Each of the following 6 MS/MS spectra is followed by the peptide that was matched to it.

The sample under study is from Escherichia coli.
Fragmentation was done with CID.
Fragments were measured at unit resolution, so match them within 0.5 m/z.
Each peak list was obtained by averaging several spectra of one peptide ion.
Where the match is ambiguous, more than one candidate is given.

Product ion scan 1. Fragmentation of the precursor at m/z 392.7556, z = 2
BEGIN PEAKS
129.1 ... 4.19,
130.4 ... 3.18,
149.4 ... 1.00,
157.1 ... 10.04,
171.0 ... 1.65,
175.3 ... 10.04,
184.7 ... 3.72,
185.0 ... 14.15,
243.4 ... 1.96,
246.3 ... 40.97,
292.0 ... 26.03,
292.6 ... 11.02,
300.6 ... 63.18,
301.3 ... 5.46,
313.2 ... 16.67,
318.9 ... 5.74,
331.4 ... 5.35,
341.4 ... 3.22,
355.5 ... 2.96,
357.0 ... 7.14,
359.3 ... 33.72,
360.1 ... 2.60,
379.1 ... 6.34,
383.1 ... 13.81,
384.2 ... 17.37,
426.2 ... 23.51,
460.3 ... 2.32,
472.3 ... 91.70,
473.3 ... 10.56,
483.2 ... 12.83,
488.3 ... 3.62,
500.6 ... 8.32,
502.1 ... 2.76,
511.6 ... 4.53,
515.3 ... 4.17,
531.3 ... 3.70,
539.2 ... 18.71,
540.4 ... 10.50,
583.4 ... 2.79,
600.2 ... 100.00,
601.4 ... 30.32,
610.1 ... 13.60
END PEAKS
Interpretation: ALQLLAR 99%
Molecular formula: C35H65N11O9
Monoisotopic mass: 783.4967 Da
Backbone bonds with an ion: 5 of 6
Organism: Escherichia coli
Peak labels: 157.1 [a2 or y1-H2O] | 175.3 [y1] | 185.0 [b2] | 246.3 [y2] | 300.6 [y5^2] | 313.2 [b3] | 359.3 [y3] | 360.1 [y3+i] | 426.2 [b4] | 472.3 [y4] | 473.3 [y4+i] | 539.2 [b5] | 583.4 [y5-NH3] | 600.2 [y5] | 610.1 [b6]

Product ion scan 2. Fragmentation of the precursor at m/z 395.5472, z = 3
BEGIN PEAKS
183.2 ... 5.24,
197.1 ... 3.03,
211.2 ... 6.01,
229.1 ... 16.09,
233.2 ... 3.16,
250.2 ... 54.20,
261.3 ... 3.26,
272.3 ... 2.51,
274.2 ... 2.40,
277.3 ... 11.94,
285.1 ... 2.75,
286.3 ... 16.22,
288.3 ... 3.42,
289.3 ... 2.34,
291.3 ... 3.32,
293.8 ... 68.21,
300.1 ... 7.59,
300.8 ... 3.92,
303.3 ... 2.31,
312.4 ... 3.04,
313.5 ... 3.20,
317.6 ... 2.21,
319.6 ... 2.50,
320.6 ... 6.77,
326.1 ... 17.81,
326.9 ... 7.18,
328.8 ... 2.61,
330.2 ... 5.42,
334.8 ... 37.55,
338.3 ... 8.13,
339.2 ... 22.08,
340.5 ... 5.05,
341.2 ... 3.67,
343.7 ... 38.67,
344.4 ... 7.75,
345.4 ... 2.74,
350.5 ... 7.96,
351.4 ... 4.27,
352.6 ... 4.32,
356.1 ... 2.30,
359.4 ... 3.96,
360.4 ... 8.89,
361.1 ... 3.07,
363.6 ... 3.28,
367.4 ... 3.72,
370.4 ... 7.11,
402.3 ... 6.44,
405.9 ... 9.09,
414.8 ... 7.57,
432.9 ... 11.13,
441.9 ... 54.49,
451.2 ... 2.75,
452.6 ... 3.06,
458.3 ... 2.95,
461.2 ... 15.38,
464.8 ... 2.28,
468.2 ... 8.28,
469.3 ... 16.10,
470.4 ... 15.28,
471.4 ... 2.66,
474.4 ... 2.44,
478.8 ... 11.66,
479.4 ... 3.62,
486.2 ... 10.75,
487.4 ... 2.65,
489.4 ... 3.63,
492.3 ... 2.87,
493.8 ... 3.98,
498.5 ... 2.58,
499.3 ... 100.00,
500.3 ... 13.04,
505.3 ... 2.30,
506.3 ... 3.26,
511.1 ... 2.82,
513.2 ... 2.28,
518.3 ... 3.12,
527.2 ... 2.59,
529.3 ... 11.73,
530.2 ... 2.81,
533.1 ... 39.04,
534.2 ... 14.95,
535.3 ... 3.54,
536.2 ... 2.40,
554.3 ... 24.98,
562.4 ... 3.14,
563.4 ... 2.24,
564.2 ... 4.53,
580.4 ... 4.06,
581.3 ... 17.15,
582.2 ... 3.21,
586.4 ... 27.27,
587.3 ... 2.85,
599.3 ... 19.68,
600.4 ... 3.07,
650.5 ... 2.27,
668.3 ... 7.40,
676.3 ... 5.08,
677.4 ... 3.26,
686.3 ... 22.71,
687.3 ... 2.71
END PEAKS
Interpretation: EVQEISPNLR 99%
Molecular formula: C50H85N15O18
Monoisotopic mass: 1183.6197 Da
Backbone bonds with an ion: 6 of 9
Organism: Escherichia coli
Peak labels: 229.1 [b2] | 250.2 [y4^2] | 288.3 [y2] | 293.8 [y5^2] | 334.8 [b6-H2O^2] | 339.2 [b3-H2O] | 343.7 [b6^2] | 402.3 [y3] | 405.9 [y7-H2O^2] | 468.2 [b4-H2O] | 478.8 [y8^2] | 486.2 [b4] | 487.4 [b4+i] | 499.3 [y4] | 500.3 [y4+i] | 581.3 [b5-H2O] | 582.2 [b5-H2O+i] | 586.4 [y5] | 587.3 [y5+i] | 599.3 [b5] | 600.4 [b5+i] | 686.3 [b6] | 687.3 [b6+i]

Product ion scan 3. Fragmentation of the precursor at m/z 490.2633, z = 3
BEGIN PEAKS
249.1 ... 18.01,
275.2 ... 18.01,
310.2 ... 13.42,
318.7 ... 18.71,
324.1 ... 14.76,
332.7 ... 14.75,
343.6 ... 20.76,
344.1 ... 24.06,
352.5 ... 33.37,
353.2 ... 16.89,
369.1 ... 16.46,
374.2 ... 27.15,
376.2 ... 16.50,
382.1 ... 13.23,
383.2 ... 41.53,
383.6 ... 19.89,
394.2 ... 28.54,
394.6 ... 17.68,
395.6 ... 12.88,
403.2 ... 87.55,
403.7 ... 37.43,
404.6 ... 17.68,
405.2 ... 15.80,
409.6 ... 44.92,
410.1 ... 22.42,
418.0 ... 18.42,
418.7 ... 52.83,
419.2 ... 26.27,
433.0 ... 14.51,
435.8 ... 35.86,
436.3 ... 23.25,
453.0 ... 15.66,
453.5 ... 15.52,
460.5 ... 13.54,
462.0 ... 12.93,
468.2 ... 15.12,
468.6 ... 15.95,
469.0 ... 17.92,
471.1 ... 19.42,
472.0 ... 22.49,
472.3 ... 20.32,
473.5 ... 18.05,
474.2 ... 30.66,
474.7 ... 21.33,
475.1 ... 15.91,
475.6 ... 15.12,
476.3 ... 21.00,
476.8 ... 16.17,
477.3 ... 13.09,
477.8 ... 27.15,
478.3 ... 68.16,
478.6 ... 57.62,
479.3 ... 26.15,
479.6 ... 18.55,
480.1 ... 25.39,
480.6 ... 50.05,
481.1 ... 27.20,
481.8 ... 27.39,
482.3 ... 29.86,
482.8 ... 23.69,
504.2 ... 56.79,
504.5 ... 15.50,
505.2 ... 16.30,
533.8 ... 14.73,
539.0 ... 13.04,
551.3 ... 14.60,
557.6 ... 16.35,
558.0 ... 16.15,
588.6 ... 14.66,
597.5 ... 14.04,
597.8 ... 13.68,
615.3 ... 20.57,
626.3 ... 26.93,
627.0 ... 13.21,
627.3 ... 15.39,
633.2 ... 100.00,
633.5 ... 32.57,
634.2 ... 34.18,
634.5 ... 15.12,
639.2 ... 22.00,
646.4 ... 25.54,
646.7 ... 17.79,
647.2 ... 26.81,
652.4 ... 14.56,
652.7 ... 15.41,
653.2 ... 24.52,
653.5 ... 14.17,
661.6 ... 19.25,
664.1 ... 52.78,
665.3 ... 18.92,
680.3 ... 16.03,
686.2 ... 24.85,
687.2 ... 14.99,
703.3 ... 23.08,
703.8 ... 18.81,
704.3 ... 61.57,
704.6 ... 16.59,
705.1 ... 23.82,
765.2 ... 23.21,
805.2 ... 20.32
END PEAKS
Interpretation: AQHITITAETQGAK 99%
Molecular formula: C62H105N19O22
Monoisotopic mass: 1467.7682 Da
Backbone bonds with an ion: 7 of 13
Organism: Escherichia coli
Peak labels: 275.2 [y3] | 352.5 [y7^2] | 383.2 [b7^2] | 403.2 [y4] | 403.7 [y8^2] | 418.7 [b8^2] | 504.2 [y5] | 533.8 [b10^2] | 551.3 [b5] | 597.8 [b11^2] | 633.2 [y6] | 704.3 [y7]

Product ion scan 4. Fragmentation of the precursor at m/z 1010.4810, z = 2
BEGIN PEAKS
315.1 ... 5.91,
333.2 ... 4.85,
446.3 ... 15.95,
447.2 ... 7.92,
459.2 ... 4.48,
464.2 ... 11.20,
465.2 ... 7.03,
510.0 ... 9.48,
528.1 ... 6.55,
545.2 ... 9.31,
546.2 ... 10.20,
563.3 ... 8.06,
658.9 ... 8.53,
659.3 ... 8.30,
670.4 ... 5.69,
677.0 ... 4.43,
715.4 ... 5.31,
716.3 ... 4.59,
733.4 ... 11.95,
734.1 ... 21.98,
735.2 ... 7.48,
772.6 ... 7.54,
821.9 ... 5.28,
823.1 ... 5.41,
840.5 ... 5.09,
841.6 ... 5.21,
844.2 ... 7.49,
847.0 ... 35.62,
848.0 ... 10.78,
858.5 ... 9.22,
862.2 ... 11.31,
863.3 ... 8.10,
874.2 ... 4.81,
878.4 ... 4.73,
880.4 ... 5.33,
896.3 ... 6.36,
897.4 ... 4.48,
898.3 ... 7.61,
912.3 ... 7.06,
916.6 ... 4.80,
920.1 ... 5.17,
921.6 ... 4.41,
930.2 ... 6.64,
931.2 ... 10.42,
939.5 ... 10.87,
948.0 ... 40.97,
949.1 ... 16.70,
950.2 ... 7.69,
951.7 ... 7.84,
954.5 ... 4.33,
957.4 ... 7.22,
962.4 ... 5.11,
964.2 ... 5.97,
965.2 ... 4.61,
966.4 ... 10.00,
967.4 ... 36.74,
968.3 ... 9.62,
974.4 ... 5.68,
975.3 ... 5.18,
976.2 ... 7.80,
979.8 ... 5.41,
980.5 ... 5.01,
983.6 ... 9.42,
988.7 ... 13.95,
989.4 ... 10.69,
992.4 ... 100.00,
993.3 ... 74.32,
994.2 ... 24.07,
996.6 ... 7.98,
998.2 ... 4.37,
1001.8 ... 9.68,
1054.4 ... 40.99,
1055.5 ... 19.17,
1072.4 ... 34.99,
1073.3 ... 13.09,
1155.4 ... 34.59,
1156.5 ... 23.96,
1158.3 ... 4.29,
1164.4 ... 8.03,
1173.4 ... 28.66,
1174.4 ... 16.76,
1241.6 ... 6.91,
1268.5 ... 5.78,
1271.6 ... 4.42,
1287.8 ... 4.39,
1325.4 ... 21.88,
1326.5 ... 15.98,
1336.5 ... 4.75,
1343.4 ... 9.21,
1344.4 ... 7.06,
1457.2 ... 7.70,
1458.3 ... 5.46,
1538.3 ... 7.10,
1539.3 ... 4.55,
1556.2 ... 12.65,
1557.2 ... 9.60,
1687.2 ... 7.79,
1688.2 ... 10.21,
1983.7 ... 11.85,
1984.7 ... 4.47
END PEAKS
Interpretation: C[Pyro-carbamidomethyl]VDTSMGLTPLEGLVMGTR 99%
Monoisotopic mass: 2018.9475 Da
Backbone bonds with an ion: 9 of 18
Organism: Escherichia coli
Peak labels: 315.1 [y3-H2O] | 333.2 [y3] | 464.2 [y4] | 545.2 [y5-H2O] | 546.2 [b5 or y5-NH3] | 563.3 [y5] | 658.9 [b6-H2O] | 677.0 [b6] | 733.4 [y7] | 734.1 [b7] | 735.2 [b7+i] | 844.2 [y8-H2O] | 847.0 [b8] | 848.0 [b8+i] | 862.2 [y8] | 863.3 [y8+i] | 930.2 [b9-H2O] | 948.0 [b9] | 949.1 [b9+i] | 957.4 [y9-H2O] | 1072.4 [y10] | 1073.3 [y10+i] | 1158.3 [b11] | 1173.4 [y11] | 1174.4 [y11+i] | 1268.5 [y12-H2O] | 1325.4 [y13-H2O] | 1326.5 [y13-H2O+i] | 1343.4 [y13]

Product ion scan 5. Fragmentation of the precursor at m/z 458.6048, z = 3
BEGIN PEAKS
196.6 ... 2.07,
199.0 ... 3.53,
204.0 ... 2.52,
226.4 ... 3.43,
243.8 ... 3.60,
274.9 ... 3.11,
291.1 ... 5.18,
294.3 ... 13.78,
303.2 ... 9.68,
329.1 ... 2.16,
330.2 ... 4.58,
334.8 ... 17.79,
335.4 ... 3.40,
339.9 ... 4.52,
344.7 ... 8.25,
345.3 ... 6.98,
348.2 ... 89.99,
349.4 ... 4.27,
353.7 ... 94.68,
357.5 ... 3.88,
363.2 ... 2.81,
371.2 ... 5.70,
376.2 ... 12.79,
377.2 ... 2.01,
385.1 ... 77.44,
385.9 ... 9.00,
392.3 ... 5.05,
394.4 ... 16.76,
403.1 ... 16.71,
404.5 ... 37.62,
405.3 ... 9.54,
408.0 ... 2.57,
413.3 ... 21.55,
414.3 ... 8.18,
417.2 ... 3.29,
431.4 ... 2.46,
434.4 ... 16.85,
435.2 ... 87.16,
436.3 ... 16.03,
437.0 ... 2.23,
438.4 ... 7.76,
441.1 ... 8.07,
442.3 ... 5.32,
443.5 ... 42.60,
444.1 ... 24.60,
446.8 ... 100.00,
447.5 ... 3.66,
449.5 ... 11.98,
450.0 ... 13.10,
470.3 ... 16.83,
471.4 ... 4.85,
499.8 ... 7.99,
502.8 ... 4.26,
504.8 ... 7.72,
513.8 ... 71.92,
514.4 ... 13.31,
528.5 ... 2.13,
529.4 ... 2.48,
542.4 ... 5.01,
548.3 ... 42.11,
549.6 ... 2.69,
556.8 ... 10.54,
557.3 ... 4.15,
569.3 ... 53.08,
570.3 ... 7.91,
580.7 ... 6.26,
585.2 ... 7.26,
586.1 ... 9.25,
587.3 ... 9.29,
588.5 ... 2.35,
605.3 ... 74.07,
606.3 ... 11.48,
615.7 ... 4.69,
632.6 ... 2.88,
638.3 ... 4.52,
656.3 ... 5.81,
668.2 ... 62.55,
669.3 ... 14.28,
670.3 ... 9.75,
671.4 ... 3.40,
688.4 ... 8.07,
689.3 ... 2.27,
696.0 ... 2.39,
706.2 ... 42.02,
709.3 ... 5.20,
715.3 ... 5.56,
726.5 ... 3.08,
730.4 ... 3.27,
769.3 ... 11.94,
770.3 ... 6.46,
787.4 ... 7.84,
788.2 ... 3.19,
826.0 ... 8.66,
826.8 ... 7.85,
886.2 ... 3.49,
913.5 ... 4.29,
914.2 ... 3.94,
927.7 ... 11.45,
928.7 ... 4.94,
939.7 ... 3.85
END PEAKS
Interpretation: DKLIVVTGLSGSGK 99%
Molecular formula: C60H108N16O20
Monoisotopic mass: 1372.7926 Da
Backbone bonds with an ion: 8 of 13
Organism: Escherichia coli
Peak labels: 291.1 [y3] | 294.3 [y7-H2O^2] | 303.2 [y7^2] | 330.2 [y4-H2O] | 334.8 [b6^2] | 344.7 [y8-H2O^2] | 348.2 [y4] | 353.7 [y8^2] | 376.2 [b7-H2O^2] | 385.1 [b7^2] | 403.1 [y9^2] | 417.2 [y5-H2O] | 435.2 [y5] | 436.3 [y5+i] | 470.3 [b4 or b9^2] | 513.8 [b10^2] | 548.3 [y6] | 556.8 [y12-H2O^2] | 569.3 [b5] | 570.3 [b5+i] | 586.1 [b12^2] | 587.3 [y7-H2O] | 605.3 [y7] | 606.3 [y7+i]

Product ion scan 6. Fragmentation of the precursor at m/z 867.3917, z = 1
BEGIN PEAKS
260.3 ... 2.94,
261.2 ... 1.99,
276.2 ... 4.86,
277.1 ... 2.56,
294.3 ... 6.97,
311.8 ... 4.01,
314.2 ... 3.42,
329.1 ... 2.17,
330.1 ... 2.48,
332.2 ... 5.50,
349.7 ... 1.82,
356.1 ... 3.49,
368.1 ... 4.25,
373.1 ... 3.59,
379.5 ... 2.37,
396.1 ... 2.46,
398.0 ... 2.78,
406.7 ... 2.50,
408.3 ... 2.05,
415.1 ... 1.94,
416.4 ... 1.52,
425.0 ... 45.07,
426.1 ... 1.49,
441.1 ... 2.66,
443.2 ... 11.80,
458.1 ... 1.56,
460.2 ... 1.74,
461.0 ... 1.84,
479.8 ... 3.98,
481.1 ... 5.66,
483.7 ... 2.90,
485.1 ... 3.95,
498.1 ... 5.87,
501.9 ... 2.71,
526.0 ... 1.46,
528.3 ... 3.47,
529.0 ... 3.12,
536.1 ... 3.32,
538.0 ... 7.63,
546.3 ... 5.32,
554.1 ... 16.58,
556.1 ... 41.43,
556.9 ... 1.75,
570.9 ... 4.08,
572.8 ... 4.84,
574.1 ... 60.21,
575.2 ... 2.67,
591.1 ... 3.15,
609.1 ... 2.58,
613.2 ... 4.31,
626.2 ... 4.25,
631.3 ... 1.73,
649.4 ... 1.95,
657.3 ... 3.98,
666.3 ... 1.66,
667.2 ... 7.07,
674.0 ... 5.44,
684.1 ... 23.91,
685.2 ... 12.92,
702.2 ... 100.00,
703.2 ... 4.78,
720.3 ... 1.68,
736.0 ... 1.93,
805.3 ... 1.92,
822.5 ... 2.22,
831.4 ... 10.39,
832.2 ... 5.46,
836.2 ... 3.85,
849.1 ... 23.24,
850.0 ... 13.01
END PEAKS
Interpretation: EAELMQF 99%
Molecular formula: C38H58N8O13S
Monoisotopic mass: 866.3844 Da
Backbone bonds with an ion: 3 of 6
Organism: Escherichia coli
Peak labels: 425.0 [y3 or b4-H2O] | 443.2 [b4] | 556.1 [b5-H2O] | 556.9 [b5-H2O+i] | 574.1 [b5] | 575.2 [b5+i] | 684.1 [b6-H2O] | 685.2 [b6-H2O+i] | 702.2 [b6] | 703.2 [b6+i] | 849.1 [parent-H2O]